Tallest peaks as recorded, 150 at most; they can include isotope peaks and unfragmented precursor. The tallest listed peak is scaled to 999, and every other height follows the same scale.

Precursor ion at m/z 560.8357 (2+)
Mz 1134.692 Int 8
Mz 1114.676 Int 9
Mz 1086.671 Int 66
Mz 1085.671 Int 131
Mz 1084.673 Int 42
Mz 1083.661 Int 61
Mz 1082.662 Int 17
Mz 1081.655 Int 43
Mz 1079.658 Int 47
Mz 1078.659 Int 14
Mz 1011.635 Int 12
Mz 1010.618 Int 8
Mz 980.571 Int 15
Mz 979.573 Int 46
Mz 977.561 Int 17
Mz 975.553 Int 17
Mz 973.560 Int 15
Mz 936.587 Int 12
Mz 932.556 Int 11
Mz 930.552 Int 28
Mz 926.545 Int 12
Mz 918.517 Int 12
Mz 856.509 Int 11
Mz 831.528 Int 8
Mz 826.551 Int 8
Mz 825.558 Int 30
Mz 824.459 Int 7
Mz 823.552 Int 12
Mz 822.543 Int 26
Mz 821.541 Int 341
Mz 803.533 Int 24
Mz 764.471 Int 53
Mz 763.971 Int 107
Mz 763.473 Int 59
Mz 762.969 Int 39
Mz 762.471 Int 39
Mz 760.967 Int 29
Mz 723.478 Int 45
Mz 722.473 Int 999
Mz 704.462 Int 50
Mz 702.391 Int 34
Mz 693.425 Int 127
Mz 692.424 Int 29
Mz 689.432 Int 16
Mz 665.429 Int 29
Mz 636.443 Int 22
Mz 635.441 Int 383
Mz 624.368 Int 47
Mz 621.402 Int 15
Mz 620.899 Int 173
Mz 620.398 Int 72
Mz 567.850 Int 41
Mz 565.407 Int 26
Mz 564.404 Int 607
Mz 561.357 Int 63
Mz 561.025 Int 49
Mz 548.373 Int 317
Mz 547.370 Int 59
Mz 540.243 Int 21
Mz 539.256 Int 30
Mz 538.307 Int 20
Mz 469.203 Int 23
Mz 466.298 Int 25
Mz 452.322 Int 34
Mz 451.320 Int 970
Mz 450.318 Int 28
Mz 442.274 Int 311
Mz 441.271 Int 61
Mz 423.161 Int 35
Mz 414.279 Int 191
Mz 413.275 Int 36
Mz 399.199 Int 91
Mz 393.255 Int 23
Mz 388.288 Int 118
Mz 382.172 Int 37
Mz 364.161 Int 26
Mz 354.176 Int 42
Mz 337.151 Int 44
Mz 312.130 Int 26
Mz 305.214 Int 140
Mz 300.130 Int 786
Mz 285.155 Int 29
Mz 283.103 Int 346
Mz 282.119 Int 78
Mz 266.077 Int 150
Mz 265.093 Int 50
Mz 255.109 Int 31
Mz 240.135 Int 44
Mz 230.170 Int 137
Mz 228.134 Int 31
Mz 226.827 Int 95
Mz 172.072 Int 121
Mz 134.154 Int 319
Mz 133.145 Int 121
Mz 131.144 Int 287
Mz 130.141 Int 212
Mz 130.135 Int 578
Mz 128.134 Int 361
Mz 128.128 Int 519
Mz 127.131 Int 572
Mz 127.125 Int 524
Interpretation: NGQVSAIK[+304.2071], confident, 99%
Modified residues: a TMTpro tag on K8
Error: -0.4 ppm
Bonds covered: 6 of 7
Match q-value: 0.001
Protein: Dihydrolipoamide acetyltransferase component of pyruvate dehydrogenase complex (pdhC, Q6MPR6)
Protein positions: 496-503
Labelled peaks:
* 127.125 = reporter
* 127.131 = reporter
* 128.128 = reporter
* 128.134 = reporter
* 130.135 = reporter
* 130.141 = reporter
* 131.144 = reporter
* 133.145 = reporter
* 134.154 = reporter
* 172.072 = b2
* 228.134 = internal QV
* 282.119 = b3-18
* 283.103 = b3-17
* 285.155 = internal GQV
* 300.130 = b3
* 305.214 = tag ion
* 382.172 = b4-17
* 399.199 = b4
* 451.320 = y1
* 452.322 = y1+i
* 466.298 = y6-18^2
* 469.203 = b5-17
* 539.256 = b6-18
* 540.243 = b6-17
* 564.404 = y2
* 565.407 = y2+i
* 635.441 = y3
* 636.443 = y3+i
* 704.462 = y4-18
* 722.473 = y4
* 723.478 = y4+i
* 803.533 = y5-18
* 821.541 = y5
* 822.543 = y5+i
* 823.552 = y5+2i

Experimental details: Digestion of the proteins employed trypsin. Spectrometer: Orbitrap Fusion Lumos.